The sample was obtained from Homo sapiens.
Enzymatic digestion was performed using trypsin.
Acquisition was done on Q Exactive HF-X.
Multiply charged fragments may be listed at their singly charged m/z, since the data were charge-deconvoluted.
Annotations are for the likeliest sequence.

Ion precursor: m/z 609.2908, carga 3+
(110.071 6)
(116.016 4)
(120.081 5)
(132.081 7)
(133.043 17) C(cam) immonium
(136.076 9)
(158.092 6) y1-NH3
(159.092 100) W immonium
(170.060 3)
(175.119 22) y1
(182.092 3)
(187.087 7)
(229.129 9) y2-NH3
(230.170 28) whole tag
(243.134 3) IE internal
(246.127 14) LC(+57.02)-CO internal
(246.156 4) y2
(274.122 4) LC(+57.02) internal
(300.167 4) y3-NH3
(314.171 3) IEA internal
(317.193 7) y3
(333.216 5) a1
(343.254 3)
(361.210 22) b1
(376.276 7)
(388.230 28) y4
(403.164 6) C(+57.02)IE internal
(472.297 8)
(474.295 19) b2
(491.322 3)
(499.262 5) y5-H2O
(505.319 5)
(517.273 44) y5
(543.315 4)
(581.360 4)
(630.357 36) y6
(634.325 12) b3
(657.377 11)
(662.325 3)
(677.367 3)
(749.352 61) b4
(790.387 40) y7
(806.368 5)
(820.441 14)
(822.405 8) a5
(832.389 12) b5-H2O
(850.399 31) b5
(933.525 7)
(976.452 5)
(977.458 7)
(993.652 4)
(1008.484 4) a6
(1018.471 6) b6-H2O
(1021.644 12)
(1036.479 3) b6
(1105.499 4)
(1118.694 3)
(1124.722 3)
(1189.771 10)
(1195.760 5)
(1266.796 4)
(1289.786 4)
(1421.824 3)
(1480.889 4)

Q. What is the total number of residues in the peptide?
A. 13 amino acid residues.

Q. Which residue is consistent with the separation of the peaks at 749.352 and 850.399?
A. With a residue mass of 101.048, threonine (T) matches the gap of 101.047.

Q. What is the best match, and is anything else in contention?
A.
1. (+229.16)-MLC(+57.02)DTWC(+57.02)IEAAAR - 99%

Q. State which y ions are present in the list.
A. y1, y2, y3, y4, y5, y6 and y7.